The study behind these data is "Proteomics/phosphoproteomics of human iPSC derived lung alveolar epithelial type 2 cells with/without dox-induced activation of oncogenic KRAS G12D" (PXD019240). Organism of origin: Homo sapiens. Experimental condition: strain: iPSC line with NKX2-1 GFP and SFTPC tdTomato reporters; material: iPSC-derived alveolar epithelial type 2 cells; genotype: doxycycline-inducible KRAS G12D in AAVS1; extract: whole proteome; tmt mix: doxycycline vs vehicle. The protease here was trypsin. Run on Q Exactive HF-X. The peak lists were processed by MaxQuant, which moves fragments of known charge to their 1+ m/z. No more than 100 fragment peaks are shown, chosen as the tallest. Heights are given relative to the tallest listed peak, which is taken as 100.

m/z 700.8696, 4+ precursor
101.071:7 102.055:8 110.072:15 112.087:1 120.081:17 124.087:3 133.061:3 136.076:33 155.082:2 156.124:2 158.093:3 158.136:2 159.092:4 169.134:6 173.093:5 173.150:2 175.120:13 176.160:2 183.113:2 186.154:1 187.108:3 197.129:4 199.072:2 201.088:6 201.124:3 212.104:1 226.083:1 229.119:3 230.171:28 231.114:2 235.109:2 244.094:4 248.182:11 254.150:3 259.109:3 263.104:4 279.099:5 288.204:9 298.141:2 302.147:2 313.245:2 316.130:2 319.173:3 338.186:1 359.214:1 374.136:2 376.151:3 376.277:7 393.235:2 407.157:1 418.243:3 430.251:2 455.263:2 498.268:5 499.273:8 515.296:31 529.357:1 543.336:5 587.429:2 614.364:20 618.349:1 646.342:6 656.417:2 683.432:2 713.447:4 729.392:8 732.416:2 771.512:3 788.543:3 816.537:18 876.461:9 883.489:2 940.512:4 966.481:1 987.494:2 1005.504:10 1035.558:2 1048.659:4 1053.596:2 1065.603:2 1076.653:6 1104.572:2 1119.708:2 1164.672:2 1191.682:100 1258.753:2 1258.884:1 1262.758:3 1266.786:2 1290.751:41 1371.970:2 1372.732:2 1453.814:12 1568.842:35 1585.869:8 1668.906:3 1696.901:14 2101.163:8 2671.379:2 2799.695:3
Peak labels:
* 101.071 = imm Q
* 102.055 = imm E
* 112.087 = imm R-NH3
* 120.081 = imm F
* 136.076 = imm Y
* 158.093 = y1-NH3+
* 169.134 = VP-CO internal
* 175.120 = y1+
* 197.129 = VP internal
* 201.124 = VE-CO internal
* 229.119 = VE internal
* 230.171 = whole tag
* 235.109 = FD-CO internal
* 244.094 = DQ internal
* 254.150 = PVG internal
* 263.104 = FD internal
* 279.099 = YD internal
* 302.147 = y3-NH3+
* 319.173 = y3+
* 376.151 = PYD internal
* 407.157 = YDQ internal
* 418.243 = y4+
* 498.268 = y5-NH3+
* 515.296 = y5+
* 587.429 = b1+
* 614.364 = y6+
* 729.392 = y7+
* 788.543 = a3+
* 816.537 = b3+
* 876.461 = y8+
* 987.494 = y9-H2O+
* 1005.504 = y9+
* 1048.659 = a5+
* 1076.653 = b5+
* 1104.572 = y10+
* 1191.682 = b6+
* 1262.758 = a7+
* 1290.751 = b7+
* 1453.814 = b8+
* 1568.842 = b9+
* 1668.906 = a10+
* 1696.901 = b10+
Putative peptide: [TMT6plex]-K[TMT6plex]TQPYDVYDQVEFDVPVGSR
Assignment confidence: 99%
PTMs: a TMT 6/10/11-plex tag on the N-terminus and a TMT 6/10/11-plex tag on K1
Formula: C121[13C]8H196N28[15N]2O39
Theoretical neutral mass: 2799.4485 Da
Matched intensity: 72%
Protein's organism: Homo sapiens
Measured neutral mass: 2799.449 Da
Residues whose order the peaks leave open: T2-Q3, P4-Y5, G18-S19